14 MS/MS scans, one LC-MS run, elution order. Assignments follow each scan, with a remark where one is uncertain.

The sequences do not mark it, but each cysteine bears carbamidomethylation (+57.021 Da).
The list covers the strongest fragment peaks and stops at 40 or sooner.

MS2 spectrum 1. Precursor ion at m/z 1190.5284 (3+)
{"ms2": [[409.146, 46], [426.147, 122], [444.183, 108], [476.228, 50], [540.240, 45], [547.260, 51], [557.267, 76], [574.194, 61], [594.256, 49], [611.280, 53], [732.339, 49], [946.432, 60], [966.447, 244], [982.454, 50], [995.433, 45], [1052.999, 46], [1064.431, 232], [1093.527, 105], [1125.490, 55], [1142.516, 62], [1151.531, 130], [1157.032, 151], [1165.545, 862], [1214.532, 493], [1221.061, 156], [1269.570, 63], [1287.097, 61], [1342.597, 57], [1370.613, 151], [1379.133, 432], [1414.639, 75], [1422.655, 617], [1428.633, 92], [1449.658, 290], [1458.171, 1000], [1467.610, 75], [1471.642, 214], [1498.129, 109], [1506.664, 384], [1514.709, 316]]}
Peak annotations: 1064.431 is y10, 995.433 is y19^2, 1214.532 is y24^2, 1471.642 is y29^2, 444.183 is b4, 557.267 is b5 +I, 1142.516 is b11, 476.228 is y5-H3PO4, 547.260 is y6-H3PO4, 732.339 is y8-H3PO4, 966.447 is y10-H3PO4, 1151.531 is y12-H3PO4, 946.432 is y19-H3PO4^2, 1052.999 is y22-H3PO4^2, 1165.545 is y24-H3PO4^2, 1269.570 is y25-H2O^2, 1379.133 is y28-H3PO4^2, 1422.655 is y29-H3PO4^2, 1458.171 is y30-H3PO4^2, 1514.709 is y31-H3PO4^2, 540.240 is b5-NH3, 611.280 is b6-NH3, 1125.490 is b11-NH3
Possible peptides: {"NNSQIASGQNQPQAAAGSHQLSMGQPHNAAGPS(ph)PH": "high, 90%"}
Mass error: -0.5 ppm
Source protein: Rho GTPase-activating protein 17 (ARHGAP17, Q68EM7)
Protein positions: 593-627
Termini: one end was not made by the enzyme

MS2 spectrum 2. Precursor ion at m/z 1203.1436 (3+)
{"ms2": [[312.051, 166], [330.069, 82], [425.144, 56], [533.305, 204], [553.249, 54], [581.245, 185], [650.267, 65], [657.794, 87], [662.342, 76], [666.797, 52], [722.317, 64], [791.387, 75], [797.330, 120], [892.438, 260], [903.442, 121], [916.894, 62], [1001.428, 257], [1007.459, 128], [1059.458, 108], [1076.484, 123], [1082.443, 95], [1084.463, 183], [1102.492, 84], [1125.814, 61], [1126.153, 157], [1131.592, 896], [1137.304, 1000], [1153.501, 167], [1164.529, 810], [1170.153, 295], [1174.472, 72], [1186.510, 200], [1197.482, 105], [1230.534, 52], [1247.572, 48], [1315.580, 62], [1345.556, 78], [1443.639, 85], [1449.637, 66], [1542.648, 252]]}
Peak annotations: 533.305 is y5, 662.342 is y6 +E, 791.387 is y7 +E, 892.438 is y8 +T, 1007.459 is y9 +D, 1174.472 is y10 +S(ph), 581.245 is b5, 1001.428 is b8 +SFW, 1102.492 is b9 +T, 1230.534 is b10 +Q, 1345.556 is b11 +D, 1076.484 is y10-H3PO4, 666.797 is y12-H3PO4^2, 916.894 is y16-H3PO4^2, 1082.443 is y19-H3PO4^2, 1542.648 is y27-H3PO4^2, 650.267 is b6-H2O, 797.330 is b7-H2O, 903.442 is b8-H3PO4, 1084.463 is b9-H2O, 1247.572 is b11-H3PO4, 1449.637 is b13-H3PO4, 553.249 is a5, 1170.153 is parent-H3PO4^3, 425.144 is internal S(ph)TGV
Possible peptides: {"RS(ph)TGVSFWTQDSDENEQEQQS(ph)DTEEGSNKK picked at isotope +1": "low, 60%", "RST(ph)GVSFWTQDSDENEQEQQS(ph)DTEEGSNKK picked at isotope +1": "very low, 35%"}
Localization is not certain.
Source protein: Protein phosphatase 1 regulatory subunit 12A (PPP1R12A, O14974)
Protein positions: 851-880

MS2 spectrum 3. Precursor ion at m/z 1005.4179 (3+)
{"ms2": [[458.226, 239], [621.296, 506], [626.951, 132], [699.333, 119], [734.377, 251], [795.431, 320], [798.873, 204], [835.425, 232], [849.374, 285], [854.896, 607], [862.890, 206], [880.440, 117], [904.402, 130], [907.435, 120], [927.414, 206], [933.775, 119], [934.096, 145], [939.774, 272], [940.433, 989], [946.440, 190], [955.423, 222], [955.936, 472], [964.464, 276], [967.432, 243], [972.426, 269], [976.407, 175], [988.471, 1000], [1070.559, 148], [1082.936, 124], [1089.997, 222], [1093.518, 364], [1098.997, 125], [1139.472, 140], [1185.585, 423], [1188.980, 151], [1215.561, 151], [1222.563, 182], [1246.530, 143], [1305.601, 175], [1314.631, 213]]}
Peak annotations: 621.296 is y5, 734.377 is y6 +L, 835.425 is y7 +T, 964.464 is y8 +E, 1093.518 is y9 +E, 1222.563 is y10 +E, 795.431 is b7, 1070.559 is b9 +FQ, 1185.585 is b10 +D, 1314.631 is b11 +E, 1305.601 is y11-H3PO4, 699.333 is b12-H3PO4^2, 976.407 is b16-H3PO4^2, 972.426 is parent-H3PO4^3
Possible peptides: {"KSLLSHEFQDET(ph)DT(ph)EEETLYSSKH picked at isotope +1": "very high, 99%"}
Source protein: Carboxypeptidase D (CPD, O75976)
Protein positions: 1357-1380

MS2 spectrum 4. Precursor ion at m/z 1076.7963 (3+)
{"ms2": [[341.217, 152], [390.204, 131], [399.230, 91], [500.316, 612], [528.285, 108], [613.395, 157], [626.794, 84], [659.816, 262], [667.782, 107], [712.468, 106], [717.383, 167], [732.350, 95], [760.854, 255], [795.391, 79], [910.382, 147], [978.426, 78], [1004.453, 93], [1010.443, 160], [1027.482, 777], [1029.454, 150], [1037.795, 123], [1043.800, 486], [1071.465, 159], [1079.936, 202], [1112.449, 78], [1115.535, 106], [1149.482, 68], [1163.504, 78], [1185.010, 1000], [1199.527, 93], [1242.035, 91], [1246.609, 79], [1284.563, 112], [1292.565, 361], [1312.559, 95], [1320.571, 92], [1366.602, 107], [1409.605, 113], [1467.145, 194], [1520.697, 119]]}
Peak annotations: 717.383 is y7, 659.816 is y12^2, 1520.697 is y14 +SD, 760.854 is y14^2, 399.230 is b4, 910.382 is y17-H3PO4^2, 1079.936 is y20-H3PO4^2, 1185.010 is y22-H3PO4^2, 1242.035 is y23-H3PO4^2, 1292.565 is y24-H3PO4^2, 1409.605 is y26-H3PO4^2, 528.285 is b5-H2O, 1149.482 is b21-H3PO4^2, 1320.571 is b25-H3PO4^2, 1043.800 is parent-H3PO4^3
Possible peptides: {"TPLSFTNPLHSDDS(ph)DSDERNSDGAVTQNK picked at isotope +1": "moderate, 70%", "TPLSFTNPLHS(ph)DDSDSDERNSDGAVTQNK picked at isotope +1": "very low, 20%"}
Localization is not certain.
Source protein: Tyrosine-protein phosphatase non-receptor type 12 (PTPN12, Q05209)
Protein positions: 593-621

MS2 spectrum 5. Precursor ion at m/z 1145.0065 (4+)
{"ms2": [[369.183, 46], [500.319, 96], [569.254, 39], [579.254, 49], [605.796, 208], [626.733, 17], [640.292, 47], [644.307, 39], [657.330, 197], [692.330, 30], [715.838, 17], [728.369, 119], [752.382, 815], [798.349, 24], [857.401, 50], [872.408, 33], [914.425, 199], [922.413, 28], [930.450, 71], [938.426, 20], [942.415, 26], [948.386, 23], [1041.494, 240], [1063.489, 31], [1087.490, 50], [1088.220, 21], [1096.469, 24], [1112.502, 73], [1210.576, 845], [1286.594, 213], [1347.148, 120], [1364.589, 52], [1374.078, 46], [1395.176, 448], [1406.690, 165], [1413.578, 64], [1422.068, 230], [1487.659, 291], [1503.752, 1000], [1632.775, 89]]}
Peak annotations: 1210.576 is y9, 605.796 is y9^2, 1632.775 is y13, 1087.490 is y17^2, 942.415 is b17^2
Possible peptides: {"LRFESSMEECGGDLQGSIGTFTS(ph)PNYPNPNPHGRICEWR picked at isotope +1": "very low, 30%", "LRFESSMEECGGDLQGSIGTFTSPNY(ph)PNPNPHGRICEWR picked at isotope +1": "very low, 20%"}
Localization is not certain.

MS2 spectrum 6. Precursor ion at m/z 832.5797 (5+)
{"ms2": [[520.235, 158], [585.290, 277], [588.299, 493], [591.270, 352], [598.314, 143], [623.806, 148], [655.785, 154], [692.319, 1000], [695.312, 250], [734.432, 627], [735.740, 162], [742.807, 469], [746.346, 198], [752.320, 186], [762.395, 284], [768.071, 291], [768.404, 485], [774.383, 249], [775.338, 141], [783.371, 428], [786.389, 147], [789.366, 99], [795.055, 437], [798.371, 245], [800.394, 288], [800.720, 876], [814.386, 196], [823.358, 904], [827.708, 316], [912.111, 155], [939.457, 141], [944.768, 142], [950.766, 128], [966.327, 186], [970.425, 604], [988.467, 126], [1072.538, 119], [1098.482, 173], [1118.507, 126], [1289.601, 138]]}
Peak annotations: 520.235 is y4, 591.270 is y5 +A, 692.319 is y6 +T, 823.358 is y7 +M, 970.425 is y8 +F, 1098.482 is y9 +Q, 655.785 is y11^2 +PD
Possible peptides: {"KPS(ph)GLN(deam)GEASKSQEMVHLVNKESSETPDQFMTADETR": "very low, 20%", "KPSGLNGEASKSQEMVHLVNKESSET(ph)PDQFMTADETR picked at isotope +1": "very low, 10%", "KPS(ph)GLNGEASKSQEMVHLVNKESSETPDQFMTADETR picked at isotope +1": "very low, 5%"}

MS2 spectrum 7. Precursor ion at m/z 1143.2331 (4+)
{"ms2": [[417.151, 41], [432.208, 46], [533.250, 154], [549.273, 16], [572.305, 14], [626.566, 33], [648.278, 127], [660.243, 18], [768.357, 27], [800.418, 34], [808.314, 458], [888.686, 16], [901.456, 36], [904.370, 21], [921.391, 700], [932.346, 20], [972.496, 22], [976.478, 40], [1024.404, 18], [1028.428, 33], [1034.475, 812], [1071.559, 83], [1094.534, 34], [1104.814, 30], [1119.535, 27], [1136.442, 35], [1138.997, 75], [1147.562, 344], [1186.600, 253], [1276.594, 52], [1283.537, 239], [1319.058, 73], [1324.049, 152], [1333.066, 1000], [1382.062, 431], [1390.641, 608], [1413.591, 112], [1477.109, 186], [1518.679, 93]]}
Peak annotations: 432.208 is y3 +CPR, 533.250 is y4 +T, 648.278 is y5 +D, 808.314 is y6 +C, 921.391 is y7 +L, 1034.475 is y8 +I, 1147.562 is y9 +I, 1276.594 is y10 +E, 1390.641 is y12 +GG, 1518.679 is y13 +Q, 572.305 is b5, 800.418 is b7 +EV, 901.456 is b8 +T, 972.496 is b9 +A, 1071.559 is b10 +V, 1186.600 is b11 +D, 768.357 is b14^2 +GYE, 888.686 is b22^3, 1382.062 is b23^2 +V, 904.370 is y7-NH3, 1138.997 is b20-H3PO4^2, 1283.537 is b22-H3PO4^2, 1333.066 is b23-H3PO4^2, 1477.109 is b25-H3PO4^2
Possible peptides: {"KKGEEEVTAVDGYET(ph)DHQDYCEVCQQGGEIILCDTCPR picked at isotope +1": "high, 95%"}
Source protein: Chromodomain-helicase-DNA-binding protein 4 (CHD4, Q14839)
Protein positions: 353-390

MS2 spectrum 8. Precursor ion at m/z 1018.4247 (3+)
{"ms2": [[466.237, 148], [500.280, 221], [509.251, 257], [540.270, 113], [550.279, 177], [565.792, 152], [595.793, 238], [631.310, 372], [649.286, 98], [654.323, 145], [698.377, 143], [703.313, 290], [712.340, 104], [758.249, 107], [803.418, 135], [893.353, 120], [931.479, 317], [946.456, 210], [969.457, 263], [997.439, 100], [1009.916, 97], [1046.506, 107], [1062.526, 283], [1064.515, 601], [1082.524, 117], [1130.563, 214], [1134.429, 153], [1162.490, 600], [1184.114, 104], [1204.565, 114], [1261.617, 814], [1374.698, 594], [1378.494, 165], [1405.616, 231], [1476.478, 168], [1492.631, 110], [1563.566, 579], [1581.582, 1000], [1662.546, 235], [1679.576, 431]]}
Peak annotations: 703.313 is y5
Possible peptides: {"ADSPPPSYPTQQAEQAPNT(ph)CECHVCK picked at isotope +1": "very low, 25%", "ADS(ph)PPPSYPTQQAEQAPNTCECHVCK picked at isotope +1": "very low, 10%", "ADSPPPSY(ph)PTQQAEQAPNTCECHVCK picked at isotope +1": "very low, 10%", "ADSPPPS(ph)YPTQQAEQAPNTCECHVCK picked at isotope +1": "very low, 5%"}
Localization is not certain.

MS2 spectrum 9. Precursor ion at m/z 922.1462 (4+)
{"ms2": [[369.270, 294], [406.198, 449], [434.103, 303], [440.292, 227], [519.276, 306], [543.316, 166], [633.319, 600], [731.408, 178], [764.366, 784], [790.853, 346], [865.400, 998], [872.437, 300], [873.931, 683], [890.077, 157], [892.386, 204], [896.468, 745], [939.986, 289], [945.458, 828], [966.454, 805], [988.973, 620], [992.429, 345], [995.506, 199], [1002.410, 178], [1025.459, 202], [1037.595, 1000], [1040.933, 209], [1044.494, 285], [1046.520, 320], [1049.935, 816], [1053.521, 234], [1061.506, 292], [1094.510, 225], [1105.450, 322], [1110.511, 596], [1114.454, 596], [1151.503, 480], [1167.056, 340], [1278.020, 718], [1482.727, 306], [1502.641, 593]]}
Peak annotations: 406.198 is y4, 519.276 is y5 +I, 633.319 is y6 +N, 1110.511 is y11, 440.292 is b5, 731.408 is b7 +QY
Possible peptides: {"AALLAQYADVT(ph)DEEDEADEKDDSGATTM(ox)NIGSDK picked at isotope +1": "very low, 30%", "AALLAQYADVTDEEDEADEKDDS(ph)GATTM(ox)NIGSDK picked at isotope +1": "very low, 15%", "AALLAQY(ph)ADVTDEEDEADEKDDSGATTM(ox)NIGSDK picked at isotope +1": "very low, 10%"}
Localization is not certain.

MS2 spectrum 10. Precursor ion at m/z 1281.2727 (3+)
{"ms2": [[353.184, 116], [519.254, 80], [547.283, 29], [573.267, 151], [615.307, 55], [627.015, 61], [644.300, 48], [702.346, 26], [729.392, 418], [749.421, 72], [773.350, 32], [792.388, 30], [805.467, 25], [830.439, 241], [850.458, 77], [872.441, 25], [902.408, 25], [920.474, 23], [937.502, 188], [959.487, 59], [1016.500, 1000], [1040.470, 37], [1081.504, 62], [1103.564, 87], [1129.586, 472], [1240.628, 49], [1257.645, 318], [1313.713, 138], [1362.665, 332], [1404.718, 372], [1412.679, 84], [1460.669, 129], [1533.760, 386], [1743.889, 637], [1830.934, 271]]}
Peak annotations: 519.254 is y4, 729.392 is y6 +PL, 830.439 is y7 +T, 959.487 is y8 +E, 1016.500 is y9 +G, 1129.586 is y10 +I, 1257.645 is y11 +Q, 1404.718 is y12 +F, 1533.760 is y13 +E, 1743.889 is y15 +PI, 1830.934 is y16 +S, 749.421 is b7, 937.502 is b9 +TS, 615.307 is y5-NH3, 1240.628 is y11-NH3, 920.474 is b9-NH3, 1313.713 is b13-H3PO4, 1040.470 is b19-H2O^2
Possible peptides: {"KYSLGSITSPS(ph)PISS(ph)PTFSPIEFQIGETPLSEQR picked at isotope +1": "moderate, 65%", "KYSLGSITSPS(ph)PIS(ph)SPTFSPIEFQIGETPLSEQR picked at isotope +1": "very low, 10%", "KYSLGSITSPS(ph)PISSPT(ph)FSPIEFQIGETPLSEQR picked at isotope +1": "very low, 5%"}
Localization is not certain.

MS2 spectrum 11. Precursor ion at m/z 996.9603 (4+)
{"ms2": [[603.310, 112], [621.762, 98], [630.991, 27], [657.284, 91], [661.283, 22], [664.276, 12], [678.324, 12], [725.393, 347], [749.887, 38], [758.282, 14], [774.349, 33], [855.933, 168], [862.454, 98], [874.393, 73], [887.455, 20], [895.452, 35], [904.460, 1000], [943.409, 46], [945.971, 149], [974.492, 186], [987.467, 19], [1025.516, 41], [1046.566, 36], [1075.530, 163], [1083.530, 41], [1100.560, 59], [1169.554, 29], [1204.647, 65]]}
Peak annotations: 725.393 is y7, 862.454 is y8 +H, 1046.566 is y10 +AL, 1204.647 is y12 +SA, 749.887 is y14^2 +FF, 855.933 is y16^2 +PD, 904.460 is y17^2 +P, 603.310 is y17^3, 895.452 is y17-H2O^2, 945.971 is y18-H3PO4^2, 974.492 is y19-H3PO4^2, 1075.530 is y21-H3PO4^2
Possible peptides: {"LLPNGDYLNVS(ph)PSDAVTTGT(ph)PPDFFSAALHPGGEPLR picked at isotope +2": "low, 40%", "LLPNGDY(ph)LNVSPSDAVTTGT(ph)PPDFFSAALHPGGEPLR picked at isotope +2": "very low, 10%", "LLPNGDYLNVSPS(ph)DAVTTGT(ph)PPDFFSAALHPGGEPLR picked at isotope +2": "very low, 10%", "LLPN(deam)GDY(ph)LNVS(ph)PSDAVTTGTPPDFFSAALHPGGEPLR picked at isotope +1": "very low, 5%"}

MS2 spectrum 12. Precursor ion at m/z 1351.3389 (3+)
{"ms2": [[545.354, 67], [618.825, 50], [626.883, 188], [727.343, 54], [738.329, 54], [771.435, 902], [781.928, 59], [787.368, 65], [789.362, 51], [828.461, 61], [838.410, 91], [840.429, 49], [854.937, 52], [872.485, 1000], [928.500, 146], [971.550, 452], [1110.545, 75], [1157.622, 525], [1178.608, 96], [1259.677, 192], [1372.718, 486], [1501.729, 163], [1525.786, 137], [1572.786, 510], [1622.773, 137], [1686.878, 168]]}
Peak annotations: 771.435 is y7, 872.485 is y8 +T, 971.550 is y9 +V, 1157.622 is y10 +W, 1372.718 is y12 +NT, 1572.786 is y14 +AE, 727.343 is b12^2, 928.500 is b8-H3PO4
Possible peptides: {"VLLS(ph)PIRS(ph)PTQTVSPGLLCGELAENTWVTPEGVTLR picked at isotope +1": "low, 50%"}

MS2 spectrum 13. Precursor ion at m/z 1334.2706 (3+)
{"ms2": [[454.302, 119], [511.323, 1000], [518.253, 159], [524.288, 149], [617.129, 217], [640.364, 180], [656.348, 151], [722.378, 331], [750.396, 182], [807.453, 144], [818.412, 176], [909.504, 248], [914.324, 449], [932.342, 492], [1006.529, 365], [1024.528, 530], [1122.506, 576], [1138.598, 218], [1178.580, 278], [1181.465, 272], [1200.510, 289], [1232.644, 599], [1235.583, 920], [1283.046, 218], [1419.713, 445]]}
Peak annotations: 454.302 is y4, 511.323 is y5 +G, 640.364 is y6 +E, 1122.506 is y10, 1235.583 is y11 +L, 1419.713 is y13 +AL, 909.504 is y9-H3PO4, 1024.528 is y10-H3PO4, 914.324 is b8-H2O
Possible peptides: {"EEGPECETPGIFISMDDDSGLTEAALLDS(ph)SLEGPLPK picked at isotope +1": "low, 50%", "EEGPECETPGIFISMDDDSGLTEAALLDSS(ph)LEGPLPK picked at isotope +1": "low, 40%"}
Localization is not certain.
Source protein: Symplekin (SYMPK, Q92797)
Protein positions: 1193-1229

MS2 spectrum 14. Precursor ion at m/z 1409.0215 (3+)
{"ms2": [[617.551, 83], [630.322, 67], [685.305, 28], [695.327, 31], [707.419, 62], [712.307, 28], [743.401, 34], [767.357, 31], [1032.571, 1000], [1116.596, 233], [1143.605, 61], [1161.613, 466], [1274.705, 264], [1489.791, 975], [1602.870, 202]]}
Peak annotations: 707.419 is y6, 1032.571 is y9 +PEV, 1161.613 is y10 +E, 1274.705 is y11 +L, 1489.791 is y13 +SQ, 1602.870 is y14 +I, 1116.596 is y20^2, 685.305 is b6, 1143.605 is y10-H2O, 630.322 is internal PALSNF
Possible peptides: {"EPVEETTKS(ph)PSDVNISAQPALSNFISQLEPEVFNSLVK picked at isotope +1": "very low, 30%", "EPVEETTKSPSDVNIS(ph)AQPALSNFISQLEPEVFNSLVK picked at isotope +1": "very low, 10%", "EPVEETTKSPS(ph)DVNISAQPALSNFISQLEPEVFNSLVK picked at isotope +1": "very low, 10%"}
Localization is not certain.

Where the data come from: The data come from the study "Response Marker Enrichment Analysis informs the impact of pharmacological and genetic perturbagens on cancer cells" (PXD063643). The origin of the sample is Homo sapiens. This study builds and validates an enrichment method, Response Marker Enrichment Analysis, for inferring the effects of drugs on cancer cells from proteomics data. In this phosphoproteomics set, three acute myeloid leukaemia cell lines (P31/FUJ, MV4-11, HL-60) were treated with cytarabine for 2, 6 or 24 hours or left as controls, in triplicate, to build compound activity marker signatures. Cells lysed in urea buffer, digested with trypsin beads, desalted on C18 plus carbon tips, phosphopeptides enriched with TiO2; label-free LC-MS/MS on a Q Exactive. Experimental condition: strain: P31/FUJ; material: acute myeloid leukaemia cell line cells; health: acute myeloid leukaemia; treatment: cytarabine; dose: 2 µM; time: 24 h; extract: phosphopeptide enrichment (TiO2). The digest was prepared with trypsin. The peptides were measured on Q Exactive.